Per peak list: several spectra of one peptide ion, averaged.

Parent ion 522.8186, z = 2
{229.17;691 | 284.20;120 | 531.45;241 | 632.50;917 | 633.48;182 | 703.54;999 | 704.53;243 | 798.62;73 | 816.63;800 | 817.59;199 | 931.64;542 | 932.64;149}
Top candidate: LDLATSLLAK
Estimated confidence: firm
Modified residues: none; Molecular formula: C47H85N11O15; Share of listed intensity explained: 98%; Backbone bonds with an ion: 5 of 9
What each peak is: b2+ 229.17 | y5+ 531.45 | y6+ 632.50 | y6+ isotope 633.48 | y7+ 703.54 | y7+ isotope 704.53 | y8-H2O+ 798.62 | y8+ 816.63 | y8+ isotope 817.59 | y9+ 931.64 | y9+ isotope 932.64

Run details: The sample was sourced from Zea mays. The method of fragmentation was HCD. Expect fragment mass errors of up to 0.5 m/z.